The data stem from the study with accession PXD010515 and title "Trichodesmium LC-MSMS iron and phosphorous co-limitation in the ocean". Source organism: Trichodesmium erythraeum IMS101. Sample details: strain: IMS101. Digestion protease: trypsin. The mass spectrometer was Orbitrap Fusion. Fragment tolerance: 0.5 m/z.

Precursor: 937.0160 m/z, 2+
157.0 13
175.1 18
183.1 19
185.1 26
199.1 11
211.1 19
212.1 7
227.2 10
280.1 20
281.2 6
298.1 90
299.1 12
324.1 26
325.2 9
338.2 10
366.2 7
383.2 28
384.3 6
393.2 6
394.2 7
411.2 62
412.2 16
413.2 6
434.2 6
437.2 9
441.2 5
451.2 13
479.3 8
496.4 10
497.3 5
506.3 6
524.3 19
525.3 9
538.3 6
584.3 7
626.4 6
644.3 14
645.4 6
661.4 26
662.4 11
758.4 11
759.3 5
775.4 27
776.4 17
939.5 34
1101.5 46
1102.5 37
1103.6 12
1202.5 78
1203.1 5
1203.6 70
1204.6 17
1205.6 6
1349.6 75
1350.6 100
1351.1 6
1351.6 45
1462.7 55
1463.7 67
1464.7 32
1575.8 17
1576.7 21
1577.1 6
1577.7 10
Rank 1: SPIILFTYYNPILYR
Reliability: 99%
Theoretical neutral mass: 1872.0186 Da; Mass error: -0.6 ppm; Matched intensity: 56%; Bond coverage: 11 of 14; Source protein: Tryptophan synthase alpha chain (trpA, Q10W95); Position in protein: 95-109; Order taken from the database: S1-P2, P11-I12
What each peak is:
157.0 13 a2 or y1-H2O
175.1 18 y1
183.1 19 n/a
185.1 26 b2
199.1 11 n/a
211.1 19 n/a
212.1 7 n/a
227.2 10 n/a
280.1 20 b3-H2O
281.2 6 n/a
298.1 90 b3
299.1 12 n/a
324.1 26 n/a
325.2 9 n/a
338.2 10 y2
366.2 7 n/a
383.2 28 a4
384.3 6 n/a
393.2 6 b4-H2O
394.2 7 b4-NH3
411.2 62 b4
412.2 16 b4 13C
413.2 6 n/a
434.2 6 y3-NH3
437.2 9 n/a
441.2 5 n/a
451.2 13 y3
479.3 8 n/a
496.4 10 a5
497.3 5 n/a
506.3 6 b5-H2O
524.3 19 b5
525.3 9 b5 13C
538.3 6 n/a
584.3 7 n/a
626.4 6 n/a
644.3 14 y5-NH3
645.4 6 y5-NH3 13C
661.4 26 y5
662.4 11 y5 13C
758.4 11 y6-NH3
759.3 5 y6-NH3 13C
775.4 27 y6
776.4 17 y6 13C
939.5 34 n/a
1101.5 46 y8
1102.5 37 y8 13C
1103.6 12 n/a
1202.5 78 y9
1203.1 5 n/a
1203.6 70 n/a
1204.6 17 n/a
1205.6 6 n/a
1349.6 75 y10
1350.6 100 n/a
1351.1 6 n/a
1351.6 45 n/a
1462.7 55 y11
1463.7 67 n/a
1464.7 32 n/a
1575.8 17 y12
1576.7 21 n/a
1577.1 6 n/a
1577.7 10 n/a